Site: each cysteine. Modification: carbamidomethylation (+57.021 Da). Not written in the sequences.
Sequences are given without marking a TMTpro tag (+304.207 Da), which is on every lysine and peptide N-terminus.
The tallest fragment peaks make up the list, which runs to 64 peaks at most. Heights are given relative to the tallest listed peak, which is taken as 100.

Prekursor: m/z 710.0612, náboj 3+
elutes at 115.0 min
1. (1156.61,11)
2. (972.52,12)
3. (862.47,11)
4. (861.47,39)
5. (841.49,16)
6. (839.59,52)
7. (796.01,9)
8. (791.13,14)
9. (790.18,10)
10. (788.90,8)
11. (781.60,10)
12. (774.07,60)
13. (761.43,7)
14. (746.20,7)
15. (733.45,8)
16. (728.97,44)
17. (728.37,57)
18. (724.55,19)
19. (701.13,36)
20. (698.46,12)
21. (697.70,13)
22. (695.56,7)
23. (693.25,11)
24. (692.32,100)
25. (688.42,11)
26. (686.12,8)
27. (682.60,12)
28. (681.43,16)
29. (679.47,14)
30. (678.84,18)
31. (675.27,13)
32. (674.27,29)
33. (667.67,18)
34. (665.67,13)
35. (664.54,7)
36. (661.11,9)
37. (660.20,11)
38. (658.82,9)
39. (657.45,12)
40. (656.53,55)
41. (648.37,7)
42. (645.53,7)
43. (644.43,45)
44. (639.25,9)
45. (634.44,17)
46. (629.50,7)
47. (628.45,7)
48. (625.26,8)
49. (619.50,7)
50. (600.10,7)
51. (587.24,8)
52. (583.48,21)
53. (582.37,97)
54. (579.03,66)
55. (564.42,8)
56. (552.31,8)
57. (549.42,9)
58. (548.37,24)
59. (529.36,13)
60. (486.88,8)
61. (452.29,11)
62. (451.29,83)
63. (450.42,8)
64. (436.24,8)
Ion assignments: {"y1 +K": 451.29, "y2 +M": 582.37, "y3 +V": 681.43, "y4 +C": 841.49, "y5 +M": 972.52, "y5^2+": 486.88, "y8^2+ +PVV": 634.44, "b1 +M": 436.24, "b4 +PSL": 733.45, "b5 +Q": 861.47, "b7^2+ +PV": 529.36, "b8 +V": 1156.61, "b8^2+": 579.03, "b9^2+ +M": 644.43, "b10^2+ +C": 724.55, "b11^2+ +V": 774.07, "b12^2+ +M": 839.59, "y2-H2O": 564.42, "y1 13C": 452.29, "y2 13C": 583.48, "b5 13C": 862.47}
Proposed sequence: MPSLQPVVMCVMK - confident, 99%
Modifications: only the fixed ones | Matched intensity: 47% | Cleavages seen: 9 of 12 | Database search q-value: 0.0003 | Neutral mass: 2127.162 Da

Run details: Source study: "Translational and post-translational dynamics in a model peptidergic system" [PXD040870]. The biological source of the sample is Rattus norvegicus. The sample: strain: Sprague Dawley; material: supraoptic nucleus (neuronal cell bodies); group: treatments mixed within TMT plex: control and 48 h water deprivation; fraction: 12. Enzyme used for proteolysis: trypsin. Note that the data were acquired on Orbitrap Fusion Lumos with CID fragmentation. Fragment m/z values are accurate only to about 0.5.